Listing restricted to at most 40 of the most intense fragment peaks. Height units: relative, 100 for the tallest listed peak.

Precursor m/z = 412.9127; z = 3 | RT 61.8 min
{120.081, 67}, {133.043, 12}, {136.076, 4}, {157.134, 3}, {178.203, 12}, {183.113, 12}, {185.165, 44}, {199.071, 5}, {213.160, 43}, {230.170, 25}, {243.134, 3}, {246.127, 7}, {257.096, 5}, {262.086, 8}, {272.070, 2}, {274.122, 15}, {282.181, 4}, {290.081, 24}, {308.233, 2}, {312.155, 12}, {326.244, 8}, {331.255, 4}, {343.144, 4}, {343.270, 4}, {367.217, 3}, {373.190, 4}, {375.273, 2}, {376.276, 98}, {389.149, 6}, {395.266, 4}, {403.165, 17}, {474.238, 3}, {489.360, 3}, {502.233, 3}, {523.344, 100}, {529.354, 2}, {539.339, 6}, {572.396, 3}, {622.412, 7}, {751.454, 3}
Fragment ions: 376.276 -> y1 +K(tmt), 523.344 -> y2 +F, 622.412 -> y3 +V, 751.454 -> y4 +E, 213.160 -> b2 +LV, 326.244 -> b3 +L, 308.233 -> b3-H2O, 185.165 -> a2, 246.127 -> LC(cam)-CO internal, 262.086 -> C(cam)E-CO internal, 272.070 -> C(cam)E-H2O internal, 274.122 -> LC(cam) internal, 290.081 -> C(cam)E internal, 373.190 -> VLC(cam) internal, 389.149 -> C(cam)EV internal, 403.165 -> LC(cam)E internal, 502.233 -> VLC(cam)E internal, 120.081 -> imm. F, 133.043 -> imm. C(cam), 230.170 -> tag ion
Candidate peptides: {"LVLC(cam)EVFK(tmt)": 0.99}
Modifications: carbamidomethylation on C4 and a TMT 6/10/11-plex tag on K8
Elemental formula: C55[13C]4H98N11[15N]O14S
Calculated monoisotopic mass: 1235.7151 Da
Precursor mass error: +1.0 ppm
Intensity explained: 84%

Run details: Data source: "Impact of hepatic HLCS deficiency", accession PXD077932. Sample origin: Mus musculus. Sample details: run type: fraction series; material: liver; genotype: Hlcs floxed; time: 24 h fasted; tmt mix: eGFP-injected control and iCre-injected Hlcs liver knockout; fraction: 5. The digestion used trypsin. How were the spectra acquired? On Orbitrap Fusion Lumos, using HCD.